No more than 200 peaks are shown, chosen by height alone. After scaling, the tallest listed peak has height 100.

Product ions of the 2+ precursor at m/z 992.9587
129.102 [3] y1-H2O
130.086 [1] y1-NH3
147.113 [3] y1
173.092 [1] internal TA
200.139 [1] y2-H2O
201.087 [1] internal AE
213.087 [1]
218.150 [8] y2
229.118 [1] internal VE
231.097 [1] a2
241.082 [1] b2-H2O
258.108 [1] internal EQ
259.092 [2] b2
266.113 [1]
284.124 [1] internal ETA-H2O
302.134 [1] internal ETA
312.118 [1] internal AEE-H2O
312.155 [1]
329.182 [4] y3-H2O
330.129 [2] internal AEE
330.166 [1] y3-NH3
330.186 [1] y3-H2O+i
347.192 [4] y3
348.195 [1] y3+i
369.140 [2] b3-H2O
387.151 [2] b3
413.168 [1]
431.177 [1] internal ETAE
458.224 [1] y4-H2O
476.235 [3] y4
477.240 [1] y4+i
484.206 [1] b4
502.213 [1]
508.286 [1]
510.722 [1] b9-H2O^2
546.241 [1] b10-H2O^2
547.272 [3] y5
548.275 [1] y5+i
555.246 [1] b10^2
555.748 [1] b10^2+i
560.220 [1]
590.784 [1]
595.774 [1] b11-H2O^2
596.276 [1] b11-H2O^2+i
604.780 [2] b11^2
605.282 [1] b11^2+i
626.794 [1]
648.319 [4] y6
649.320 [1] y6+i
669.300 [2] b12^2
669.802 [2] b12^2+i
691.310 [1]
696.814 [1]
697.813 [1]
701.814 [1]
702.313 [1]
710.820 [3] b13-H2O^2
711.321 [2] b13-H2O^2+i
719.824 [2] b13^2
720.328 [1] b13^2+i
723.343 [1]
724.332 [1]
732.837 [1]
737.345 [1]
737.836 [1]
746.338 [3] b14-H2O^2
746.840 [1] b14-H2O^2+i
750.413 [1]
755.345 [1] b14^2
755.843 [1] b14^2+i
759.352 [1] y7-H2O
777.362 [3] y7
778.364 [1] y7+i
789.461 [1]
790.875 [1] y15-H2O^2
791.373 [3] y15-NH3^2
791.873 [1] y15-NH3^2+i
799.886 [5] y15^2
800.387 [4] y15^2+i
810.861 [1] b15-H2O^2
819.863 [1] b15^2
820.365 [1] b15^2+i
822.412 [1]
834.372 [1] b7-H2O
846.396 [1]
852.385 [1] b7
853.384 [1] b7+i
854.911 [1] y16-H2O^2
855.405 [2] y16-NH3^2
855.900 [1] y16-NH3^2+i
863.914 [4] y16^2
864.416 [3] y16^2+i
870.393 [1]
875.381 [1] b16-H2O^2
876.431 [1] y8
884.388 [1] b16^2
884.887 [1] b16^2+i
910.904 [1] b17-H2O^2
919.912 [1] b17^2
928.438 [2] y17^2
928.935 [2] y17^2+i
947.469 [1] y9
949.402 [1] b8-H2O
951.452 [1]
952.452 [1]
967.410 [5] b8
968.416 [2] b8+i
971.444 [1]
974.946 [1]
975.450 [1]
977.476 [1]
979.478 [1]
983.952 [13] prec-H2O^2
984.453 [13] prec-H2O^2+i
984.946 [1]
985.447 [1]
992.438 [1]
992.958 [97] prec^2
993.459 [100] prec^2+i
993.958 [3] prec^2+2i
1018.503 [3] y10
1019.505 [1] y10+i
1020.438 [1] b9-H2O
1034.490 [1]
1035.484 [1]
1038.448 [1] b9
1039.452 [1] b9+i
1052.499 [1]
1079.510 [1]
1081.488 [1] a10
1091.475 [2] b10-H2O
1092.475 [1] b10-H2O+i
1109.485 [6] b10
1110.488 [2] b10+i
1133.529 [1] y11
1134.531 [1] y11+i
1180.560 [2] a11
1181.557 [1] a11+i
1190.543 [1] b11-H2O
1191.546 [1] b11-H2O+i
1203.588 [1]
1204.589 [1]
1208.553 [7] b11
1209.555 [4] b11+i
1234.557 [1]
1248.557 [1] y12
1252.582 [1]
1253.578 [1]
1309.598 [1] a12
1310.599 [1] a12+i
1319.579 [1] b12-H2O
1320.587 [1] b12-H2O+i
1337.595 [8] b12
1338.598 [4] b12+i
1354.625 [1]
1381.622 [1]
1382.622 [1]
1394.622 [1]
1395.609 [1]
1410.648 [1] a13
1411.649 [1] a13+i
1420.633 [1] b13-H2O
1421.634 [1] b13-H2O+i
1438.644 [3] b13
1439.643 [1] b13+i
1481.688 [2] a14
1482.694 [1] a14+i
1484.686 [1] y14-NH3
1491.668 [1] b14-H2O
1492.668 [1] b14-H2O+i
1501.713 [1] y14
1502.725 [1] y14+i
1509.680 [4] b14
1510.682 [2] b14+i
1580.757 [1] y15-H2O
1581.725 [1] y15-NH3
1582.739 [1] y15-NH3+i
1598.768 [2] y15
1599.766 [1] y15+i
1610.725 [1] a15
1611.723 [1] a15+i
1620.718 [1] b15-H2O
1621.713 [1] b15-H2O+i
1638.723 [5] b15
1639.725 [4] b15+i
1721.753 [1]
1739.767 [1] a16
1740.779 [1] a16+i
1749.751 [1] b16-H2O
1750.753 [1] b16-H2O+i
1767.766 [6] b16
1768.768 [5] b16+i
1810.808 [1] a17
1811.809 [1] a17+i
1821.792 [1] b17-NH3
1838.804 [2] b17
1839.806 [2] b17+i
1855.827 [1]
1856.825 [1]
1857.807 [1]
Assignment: EEQPPRDDAAVETAEEAK (99%)
Calculated monoisotopic mass: 1983.9021 Da
Matched intensity: 94%
Cleavages seen: 16 of 17
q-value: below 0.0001
Protein: Biogenesis of lysosome-related organelles complex 1 subunit 2 (Bloc1s2, Q9CWG9)
Taxon: Mus musculus
Residues the ladder does not order: P5-R6

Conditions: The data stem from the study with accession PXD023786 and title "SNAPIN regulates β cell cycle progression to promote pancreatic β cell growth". The origin of the sample is Mus musculus. Conditions of this sample: strain: Min6; material: pancreatic beta cell line cells; treatment: anti-Flag pull-down; extract: Flag immunoprecipitation eluate. The protein sample was treated with trypsin for digestion. Instrument and fragmentation method: Orbitrap Fusion Lumos, HCD.